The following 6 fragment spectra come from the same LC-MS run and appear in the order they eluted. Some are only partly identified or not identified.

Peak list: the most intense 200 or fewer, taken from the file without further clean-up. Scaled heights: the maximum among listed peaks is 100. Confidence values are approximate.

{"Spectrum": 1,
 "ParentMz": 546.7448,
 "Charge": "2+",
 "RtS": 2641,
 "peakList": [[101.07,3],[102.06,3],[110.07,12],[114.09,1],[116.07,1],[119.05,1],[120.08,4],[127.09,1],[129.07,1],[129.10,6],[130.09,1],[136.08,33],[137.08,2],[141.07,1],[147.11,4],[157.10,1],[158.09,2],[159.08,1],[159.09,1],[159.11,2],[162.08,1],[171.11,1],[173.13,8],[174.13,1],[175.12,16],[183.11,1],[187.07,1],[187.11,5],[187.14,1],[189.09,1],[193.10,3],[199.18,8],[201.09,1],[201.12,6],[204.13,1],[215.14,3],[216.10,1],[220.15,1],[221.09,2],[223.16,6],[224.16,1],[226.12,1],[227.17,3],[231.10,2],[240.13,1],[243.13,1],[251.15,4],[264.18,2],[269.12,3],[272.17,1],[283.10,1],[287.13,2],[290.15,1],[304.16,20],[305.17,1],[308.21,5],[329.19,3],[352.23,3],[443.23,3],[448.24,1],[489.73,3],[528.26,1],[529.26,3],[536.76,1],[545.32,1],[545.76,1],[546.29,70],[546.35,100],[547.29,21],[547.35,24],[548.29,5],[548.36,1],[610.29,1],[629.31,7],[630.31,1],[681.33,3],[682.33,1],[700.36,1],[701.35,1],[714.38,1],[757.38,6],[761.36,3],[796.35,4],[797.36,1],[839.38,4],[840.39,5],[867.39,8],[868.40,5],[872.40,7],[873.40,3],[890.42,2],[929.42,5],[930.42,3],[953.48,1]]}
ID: YGDGAWNGPR
Certainty: 0.99
Annotated peaks:
ion	m/z
y1 +R	175.12
y2 +P	272.17
y3 +G	329.19
y4 +N	443.23
y5 +W	629.31
y6 +A	700.36
y7 +G	757.38
y8 +D	872.40
y9 +G	929.42
b2 +YG	221.09
y1-NH3	158.09
a2	193.10
int. NGP	269.12
imm. Y	136.08
imm. W	159.09
imm. Y M+1	137.08
y5 M+1	630.31
y8 M+1	873.40

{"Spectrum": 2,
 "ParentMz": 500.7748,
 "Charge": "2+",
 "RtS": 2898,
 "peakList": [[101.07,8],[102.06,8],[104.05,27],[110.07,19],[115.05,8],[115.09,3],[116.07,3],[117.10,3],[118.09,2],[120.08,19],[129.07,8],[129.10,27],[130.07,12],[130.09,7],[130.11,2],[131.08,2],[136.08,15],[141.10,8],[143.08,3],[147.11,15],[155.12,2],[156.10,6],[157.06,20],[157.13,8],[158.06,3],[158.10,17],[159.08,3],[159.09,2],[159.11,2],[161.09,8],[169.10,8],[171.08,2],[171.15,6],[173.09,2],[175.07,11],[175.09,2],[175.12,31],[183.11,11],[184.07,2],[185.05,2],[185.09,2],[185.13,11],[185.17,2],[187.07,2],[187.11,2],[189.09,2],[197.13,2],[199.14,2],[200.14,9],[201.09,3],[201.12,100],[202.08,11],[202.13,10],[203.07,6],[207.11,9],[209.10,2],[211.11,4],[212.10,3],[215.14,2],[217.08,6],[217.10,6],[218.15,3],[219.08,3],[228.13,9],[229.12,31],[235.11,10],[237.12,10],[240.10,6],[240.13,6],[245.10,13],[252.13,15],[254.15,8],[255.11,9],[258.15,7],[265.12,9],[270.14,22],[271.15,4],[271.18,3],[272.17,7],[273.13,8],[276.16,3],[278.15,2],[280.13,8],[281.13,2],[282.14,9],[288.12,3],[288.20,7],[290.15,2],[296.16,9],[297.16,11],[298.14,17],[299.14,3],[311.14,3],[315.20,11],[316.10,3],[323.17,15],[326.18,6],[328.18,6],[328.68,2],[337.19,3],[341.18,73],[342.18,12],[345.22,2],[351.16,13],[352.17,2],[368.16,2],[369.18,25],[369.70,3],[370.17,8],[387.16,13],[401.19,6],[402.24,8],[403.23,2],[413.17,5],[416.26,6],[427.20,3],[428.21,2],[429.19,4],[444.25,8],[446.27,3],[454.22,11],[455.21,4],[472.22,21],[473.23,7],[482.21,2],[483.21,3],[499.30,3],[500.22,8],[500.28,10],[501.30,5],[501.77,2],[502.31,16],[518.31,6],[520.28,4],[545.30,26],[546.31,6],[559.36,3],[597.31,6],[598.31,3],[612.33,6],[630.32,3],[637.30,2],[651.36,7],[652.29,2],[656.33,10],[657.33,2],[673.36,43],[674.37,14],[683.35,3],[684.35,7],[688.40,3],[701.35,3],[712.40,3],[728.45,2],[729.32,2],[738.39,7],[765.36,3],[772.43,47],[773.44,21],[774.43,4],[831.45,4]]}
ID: DIVQEQIR
Certainty: 0.99
Annotated peaks:
ion	m/z
y1 +R	175.12
y2 +I	288.20
y3 +Q	416.26
y4 +E	545.30
y5 +Q	673.36
y5 2+	337.19
y6 +V	772.43
b2 +DI	229.12
y2-NH3	271.18
y5-NH3	656.33
b2-H2O	211.11
a2	201.12
imm. Q	101.07
imm. E	102.06
a2 M+1	202.13
y4 M+1	546.31
y5-NH3 M+1	657.33
y5 M+1	674.37
y6 M+1	773.44

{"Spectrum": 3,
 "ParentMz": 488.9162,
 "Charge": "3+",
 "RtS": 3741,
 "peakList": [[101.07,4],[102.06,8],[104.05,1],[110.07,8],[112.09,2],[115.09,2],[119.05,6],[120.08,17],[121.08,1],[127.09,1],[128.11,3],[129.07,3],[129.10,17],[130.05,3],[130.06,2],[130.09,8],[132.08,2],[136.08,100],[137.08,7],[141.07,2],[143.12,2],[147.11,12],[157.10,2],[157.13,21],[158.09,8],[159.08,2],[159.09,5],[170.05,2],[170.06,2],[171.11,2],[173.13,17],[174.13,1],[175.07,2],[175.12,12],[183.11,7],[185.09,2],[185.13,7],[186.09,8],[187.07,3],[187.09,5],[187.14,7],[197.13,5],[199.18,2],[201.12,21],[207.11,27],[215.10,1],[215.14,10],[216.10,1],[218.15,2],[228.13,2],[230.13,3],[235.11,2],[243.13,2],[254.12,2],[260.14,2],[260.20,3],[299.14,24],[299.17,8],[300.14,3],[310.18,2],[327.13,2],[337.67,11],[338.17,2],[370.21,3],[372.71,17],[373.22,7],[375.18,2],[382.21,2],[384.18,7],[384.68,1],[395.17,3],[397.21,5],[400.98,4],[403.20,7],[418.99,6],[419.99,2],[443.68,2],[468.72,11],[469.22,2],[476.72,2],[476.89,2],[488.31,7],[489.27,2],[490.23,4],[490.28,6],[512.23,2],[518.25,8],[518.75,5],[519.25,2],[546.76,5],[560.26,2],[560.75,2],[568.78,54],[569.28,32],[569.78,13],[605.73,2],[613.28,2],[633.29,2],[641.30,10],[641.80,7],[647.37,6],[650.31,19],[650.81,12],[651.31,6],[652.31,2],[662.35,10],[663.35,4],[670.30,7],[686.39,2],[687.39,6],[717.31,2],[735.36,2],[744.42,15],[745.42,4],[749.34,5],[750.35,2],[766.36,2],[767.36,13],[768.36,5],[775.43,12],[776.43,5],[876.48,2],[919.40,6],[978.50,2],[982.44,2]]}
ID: ALNAITNPGTN[Deamidated]SYK
Certainty: 0.99
Annotated peaks:
ion	m/z
y1 +K	147.11
y2 +Y	310.18
y3 +S	397.21
y4 +N[Deamidated]	512.23
y5 +T	613.28
y6 +G	670.30
y7 +P	767.36
y7 2+	384.18
y9 +TN	982.44
b2 +AL	185.13
b3 +N	299.17
b4 +A	370.21
y1-H2O	129.10
y1-NH3	130.09
y7-H2O	749.34
y7-H2O 2+	375.18
a2	157.13
imm. Y	136.08
imm. Y M+1	137.08
y7 2+ M+1	384.68
y7-H2O M+1	750.35
y7 M+1	768.36

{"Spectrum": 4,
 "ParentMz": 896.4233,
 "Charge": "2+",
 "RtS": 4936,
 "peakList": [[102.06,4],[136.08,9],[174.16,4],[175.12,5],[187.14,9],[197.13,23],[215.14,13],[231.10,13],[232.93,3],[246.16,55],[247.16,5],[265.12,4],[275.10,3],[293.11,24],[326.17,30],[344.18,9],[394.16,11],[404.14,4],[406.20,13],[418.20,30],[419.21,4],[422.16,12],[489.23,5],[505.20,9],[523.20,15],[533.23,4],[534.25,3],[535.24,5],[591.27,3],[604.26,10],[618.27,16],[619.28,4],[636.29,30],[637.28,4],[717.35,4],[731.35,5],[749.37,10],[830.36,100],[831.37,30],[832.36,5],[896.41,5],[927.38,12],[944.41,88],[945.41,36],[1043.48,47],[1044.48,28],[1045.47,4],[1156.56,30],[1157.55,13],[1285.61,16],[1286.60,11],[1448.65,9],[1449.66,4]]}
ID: no reliable match

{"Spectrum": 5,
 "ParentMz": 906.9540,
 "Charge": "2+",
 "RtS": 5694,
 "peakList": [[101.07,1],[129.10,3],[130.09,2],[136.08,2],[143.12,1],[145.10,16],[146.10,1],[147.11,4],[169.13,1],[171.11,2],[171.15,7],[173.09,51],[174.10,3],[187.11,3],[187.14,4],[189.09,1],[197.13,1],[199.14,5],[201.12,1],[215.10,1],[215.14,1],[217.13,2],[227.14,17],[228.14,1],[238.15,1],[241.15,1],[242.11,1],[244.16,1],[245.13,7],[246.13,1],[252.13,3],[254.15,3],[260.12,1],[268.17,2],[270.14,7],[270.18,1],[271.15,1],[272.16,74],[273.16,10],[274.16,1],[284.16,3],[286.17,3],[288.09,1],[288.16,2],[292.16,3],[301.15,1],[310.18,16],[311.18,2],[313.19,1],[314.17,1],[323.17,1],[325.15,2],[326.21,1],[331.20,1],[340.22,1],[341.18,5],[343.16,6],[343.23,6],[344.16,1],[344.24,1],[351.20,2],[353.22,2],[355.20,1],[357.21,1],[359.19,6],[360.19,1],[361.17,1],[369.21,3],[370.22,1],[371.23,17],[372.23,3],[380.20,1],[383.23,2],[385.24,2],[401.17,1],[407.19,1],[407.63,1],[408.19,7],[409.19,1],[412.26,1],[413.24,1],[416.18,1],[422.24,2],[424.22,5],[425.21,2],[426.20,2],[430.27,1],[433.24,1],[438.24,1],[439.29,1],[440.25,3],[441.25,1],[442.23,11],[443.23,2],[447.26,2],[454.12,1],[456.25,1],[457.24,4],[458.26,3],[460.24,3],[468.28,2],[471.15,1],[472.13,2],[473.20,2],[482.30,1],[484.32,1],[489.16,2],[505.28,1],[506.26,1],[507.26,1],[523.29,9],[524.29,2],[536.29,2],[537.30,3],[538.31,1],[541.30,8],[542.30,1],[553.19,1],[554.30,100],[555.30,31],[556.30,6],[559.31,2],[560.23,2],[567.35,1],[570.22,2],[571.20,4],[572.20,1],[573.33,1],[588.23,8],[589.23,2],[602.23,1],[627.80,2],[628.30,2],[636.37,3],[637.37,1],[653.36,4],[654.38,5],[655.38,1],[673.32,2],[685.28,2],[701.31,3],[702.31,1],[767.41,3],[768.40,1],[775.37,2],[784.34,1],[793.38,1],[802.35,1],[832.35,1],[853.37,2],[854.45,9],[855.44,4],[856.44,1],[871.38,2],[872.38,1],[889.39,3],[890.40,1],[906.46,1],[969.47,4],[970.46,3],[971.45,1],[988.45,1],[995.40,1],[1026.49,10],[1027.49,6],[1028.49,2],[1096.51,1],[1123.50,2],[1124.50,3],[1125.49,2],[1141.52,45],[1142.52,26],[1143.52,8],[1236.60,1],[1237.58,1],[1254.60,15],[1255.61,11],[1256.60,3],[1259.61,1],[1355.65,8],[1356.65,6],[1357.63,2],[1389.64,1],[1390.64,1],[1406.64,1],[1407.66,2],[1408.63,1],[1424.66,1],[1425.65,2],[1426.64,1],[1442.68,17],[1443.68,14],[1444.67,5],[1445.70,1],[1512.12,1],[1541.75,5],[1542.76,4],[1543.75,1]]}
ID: TAVVSTIN[Deamidated]GDSNVPFYK
Certainty: 0.99
Annotated peaks:
ion	m/z
y1 +K	147.11
y2 +Y	310.18
y3 +F	457.24
y4 +P	554.30
y5 +V	653.36
y6 +N	767.41
y7 +S	854.45
y8 +D	969.47
y9 +G	1026.49
y10 +N[Deamidated]	1141.52
y11 +I	1254.60
y11 2+	627.80
y12 +T	1355.65
y13 +S	1442.68
y14 +V	1541.75
b2 +TA	173.09
b3 +V	272.16
b4 +V	371.23
b5 +S	458.26
b6 +T	559.31
b13	1259.61
y1-H2O	129.10
y1-NH3	130.09
y2-H2O	292.16
y4-H2O	536.29
y10-H2O	1123.50
y11-H2O	1236.60
y11-NH3	1237.58
y13-NH3	1425.65
b3-H2O	254.15
b4-H2O	353.22
b5-H2O	440.25
b6-H2O	541.30
b7-H2O	654.38
a2	145.10
a3	244.16
a4	343.23
a5	430.27
int. AV-CO	143.12
int. VP-CO	169.13
int. AV	171.11
int. VV-CO	171.15
int. VS	187.11
int. TI-CO	187.14
int. ST	189.09
int. VP	197.13
int. VV	199.14
int. TI	215.14
int. PF-CO	217.13
int. PF	245.13
int. VVS-H2O	268.17
int. VST-H2O	270.14
int. VVS	286.17
int. VST	288.16
int. SNV	301.15
int. IN[Deamidated]GD	401.17
int. PFY	408.19
int. DSNV	416.18
int. VPFY	507.26
imm. Y	136.08
a2 M+1	146.10
b2 M+1	174.10
int. PF M+1	246.13
int. VST-H2O M+1	271.15
b3 M+1	273.16
b3 M+2	274.16
y2 M+1	311.18
a4 M+1	344.24
b4 M+1	372.23
int. PFY M+1	409.19
b5-H2O M+1	441.25
b6-H2O M+1	542.30
y4 M+1	555.30
y4 M+2	556.30
y11 2+ M+1	628.30
b7-H2O M+1	655.38
y9 M+1	1027.49
y9 M+2	1028.49
y10 M+1	1142.52
y10 M+2	1143.52
y11 M+1	1255.61
y11 M+2	1256.60
y12 M+1	1356.65
y13-NH3 M+1	1426.64
y13 M+1	1443.68
y13 M+2	1444.67
y14 M+1	1542.76

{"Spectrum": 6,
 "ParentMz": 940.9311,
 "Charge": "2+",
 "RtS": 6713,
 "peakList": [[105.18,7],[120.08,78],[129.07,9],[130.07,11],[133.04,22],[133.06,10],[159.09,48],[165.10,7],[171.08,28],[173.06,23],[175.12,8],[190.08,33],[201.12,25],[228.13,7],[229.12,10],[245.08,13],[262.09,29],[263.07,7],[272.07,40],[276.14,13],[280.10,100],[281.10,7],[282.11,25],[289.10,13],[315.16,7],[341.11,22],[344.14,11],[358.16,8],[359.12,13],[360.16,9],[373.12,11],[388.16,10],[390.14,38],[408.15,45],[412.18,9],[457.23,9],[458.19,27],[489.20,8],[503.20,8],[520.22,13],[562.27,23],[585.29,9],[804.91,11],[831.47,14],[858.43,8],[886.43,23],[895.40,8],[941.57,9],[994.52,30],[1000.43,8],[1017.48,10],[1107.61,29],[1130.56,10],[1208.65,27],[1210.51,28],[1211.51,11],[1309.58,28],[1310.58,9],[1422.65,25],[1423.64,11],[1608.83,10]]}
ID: ENDVIVDEAAFDAAMNR at M+1
Certainty: 0.90
Annotated peaks:
ion	m/z
y1 +R	175.12
y5	562.27
y8 +AFD	895.40
y11 +DEA	1210.51
y12 +V	1309.58
y13 +I	1422.65
b3 +END	359.12
b4 +V	458.19
b3-H2O	341.11
int. VDE	344.14
int. AAMN	388.16
imm. F	120.08
y11 M+1	1211.51
y12 M+1	1310.58

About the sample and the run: Digest: trypsin. The instrument in this experiment was Q Exactive HF; ions were fragmented by HCD.